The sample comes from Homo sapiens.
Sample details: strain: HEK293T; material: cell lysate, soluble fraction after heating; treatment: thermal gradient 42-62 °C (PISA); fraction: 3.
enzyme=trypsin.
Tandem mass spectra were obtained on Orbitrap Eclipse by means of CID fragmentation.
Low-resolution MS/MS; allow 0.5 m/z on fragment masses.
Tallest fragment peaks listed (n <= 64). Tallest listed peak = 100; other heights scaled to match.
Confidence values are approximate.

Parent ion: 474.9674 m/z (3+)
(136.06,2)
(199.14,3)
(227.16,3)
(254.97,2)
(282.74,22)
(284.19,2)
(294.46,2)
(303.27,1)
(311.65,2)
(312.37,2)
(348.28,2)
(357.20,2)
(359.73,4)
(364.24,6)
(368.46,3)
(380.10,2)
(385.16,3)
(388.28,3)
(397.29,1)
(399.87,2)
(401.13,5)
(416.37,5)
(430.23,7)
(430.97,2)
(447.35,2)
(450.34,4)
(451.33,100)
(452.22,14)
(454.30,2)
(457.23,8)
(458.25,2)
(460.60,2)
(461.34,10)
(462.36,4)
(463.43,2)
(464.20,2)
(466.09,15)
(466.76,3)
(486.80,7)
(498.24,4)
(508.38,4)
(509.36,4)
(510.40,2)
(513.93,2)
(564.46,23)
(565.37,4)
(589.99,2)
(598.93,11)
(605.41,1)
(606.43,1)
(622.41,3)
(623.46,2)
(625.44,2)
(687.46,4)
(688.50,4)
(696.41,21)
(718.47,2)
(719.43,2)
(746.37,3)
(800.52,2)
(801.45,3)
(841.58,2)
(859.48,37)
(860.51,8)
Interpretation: ILGLLDAYLK(+304.21) (0.99)
PTMs: a TMTpro tag on K10
Backbone bonds with an ion: 7 of 9
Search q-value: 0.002
Protein's organism: Homo sapiens
Precursor neutral mass: 1421.880 Da
Labelled peaks:
136.06: immonium Y
227.16: b2
282.74: y2^2
430.23: b8^2
451.33: y1
452.22: y1+i
457.23: y5^2
486.80: b9^2
513.93: y6^2
564.46: y2
565.37: y2+i
598.93: y8^2
625.44: b6
696.41: b7
859.48: b8
860.51: b8+i